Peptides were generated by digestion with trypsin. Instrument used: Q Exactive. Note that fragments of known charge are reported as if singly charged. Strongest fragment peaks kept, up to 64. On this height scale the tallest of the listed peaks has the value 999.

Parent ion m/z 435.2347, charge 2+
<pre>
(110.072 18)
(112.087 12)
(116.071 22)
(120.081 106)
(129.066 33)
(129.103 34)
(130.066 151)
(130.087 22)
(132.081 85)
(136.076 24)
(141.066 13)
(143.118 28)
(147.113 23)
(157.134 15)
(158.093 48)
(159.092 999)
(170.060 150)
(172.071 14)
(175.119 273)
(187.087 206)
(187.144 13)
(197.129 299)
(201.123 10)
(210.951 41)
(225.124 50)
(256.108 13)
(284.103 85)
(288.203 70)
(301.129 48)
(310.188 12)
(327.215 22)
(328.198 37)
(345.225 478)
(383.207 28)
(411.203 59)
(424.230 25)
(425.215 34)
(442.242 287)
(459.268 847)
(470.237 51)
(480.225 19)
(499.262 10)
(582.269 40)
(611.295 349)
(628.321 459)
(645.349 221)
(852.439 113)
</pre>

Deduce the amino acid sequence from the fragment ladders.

The precursor is at m/z 435.2347, its charge is 2+, and its neutral mass is 868.455 Da.

Series: y; read from: C-terminus; start: water plus a proton (19.018):
y1 175.119: +156.101 = R
y2 288.203: +113.084 = L/I
y3 345.225: +57.022 = G
y4 459.268: +114.043 = N
y5 645.349: +186.081 = W
MH+ - last y ion: 224.11 = an open gap

b series, reading in from the N-terminus, initial value a proton (1.007):
b(n) 225.124: +224.117 = an open gap
b(n) 411.203: +186.079 = W
b(n) 582.269: +171.066 = tentatively G + N, order unknown
Final b -> MH+ less water: 269.18 = tentatively L/I + R, order unknown

That gives (224.117 Da)WNGLR; these steps do not settle the rest. Mass does not tell L from I, so L stands for either.

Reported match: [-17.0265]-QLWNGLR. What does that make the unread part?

The gap of 224.117 is [-17.0265]-QL, calculated 224.116.
Calculated mass 868.456 Da; observed 868.455 Da.

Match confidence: 99%
Ion assignments: 112.087 -> imm. R-NH3, 158.093 -> y1-NH3, 159.092 -> imm. W, 172.071 -> int(NG), 175.119 -> y1, 197.129 -> a2, 225.124 -> b2, 288.203 -> y2, 301.129 -> int(WN), 327.215 -> y3-H2O, 328.198 -> y3-NH3, 345.225 -> y3, 383.207 -> a3, 411.203 -> b3, 442.242 -> y4-NH3, 459.268 -> y4, 582.269 -> b5, 628.321 -> y5-NH3, 645.349 -> y5